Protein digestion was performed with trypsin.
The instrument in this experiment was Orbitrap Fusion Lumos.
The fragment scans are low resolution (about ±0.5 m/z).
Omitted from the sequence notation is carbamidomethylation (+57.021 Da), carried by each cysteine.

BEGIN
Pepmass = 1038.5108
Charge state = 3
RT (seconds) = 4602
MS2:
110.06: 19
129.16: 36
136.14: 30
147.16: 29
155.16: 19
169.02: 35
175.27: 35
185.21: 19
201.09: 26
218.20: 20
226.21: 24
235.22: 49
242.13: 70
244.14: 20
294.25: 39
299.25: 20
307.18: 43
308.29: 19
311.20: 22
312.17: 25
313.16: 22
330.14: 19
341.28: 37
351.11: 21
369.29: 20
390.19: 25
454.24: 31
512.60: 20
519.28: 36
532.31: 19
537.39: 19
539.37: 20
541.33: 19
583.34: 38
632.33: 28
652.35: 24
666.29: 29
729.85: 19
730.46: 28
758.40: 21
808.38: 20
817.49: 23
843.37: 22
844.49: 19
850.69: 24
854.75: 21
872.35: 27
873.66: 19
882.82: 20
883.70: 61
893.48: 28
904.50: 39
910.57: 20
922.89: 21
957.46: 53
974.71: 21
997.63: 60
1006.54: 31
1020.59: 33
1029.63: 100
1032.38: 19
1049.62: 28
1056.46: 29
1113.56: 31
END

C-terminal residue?
Residue: lysine (K).

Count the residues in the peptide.
A total of 30 residues.

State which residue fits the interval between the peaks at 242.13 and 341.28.
Delta = 99.15; match: valine (V) (residue mass 99.07).

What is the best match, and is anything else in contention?
* LQVAAGM[Oxidation]ANPSPPVGPALGQQGVNIM[Oxidation]EFCK (high)

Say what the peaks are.
129.16  y1-H2O
147.16  y1
242.13  b2
307.18  y2
341.28  b3
454.24  y3
583.34  y4
730.46  y5 or a8
758.40  b8
843.37  y6
854.75  y15++
957.46  y7
1020.59  b22-H2O++ or y19-H2O++
1029.63  y19++ or b22++
1056.46  y8 or b11
1113.56  y9

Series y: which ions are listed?
y1, y2, y3, y4, y6, y7, y9 and y15.

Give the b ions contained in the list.
b2, b3 and b8.

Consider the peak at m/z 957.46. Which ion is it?
m/z 957.46 corresponds to y7, i.e. the last 7 residues (NIMEFCK), charge 1+.

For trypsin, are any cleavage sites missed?
Count: 0.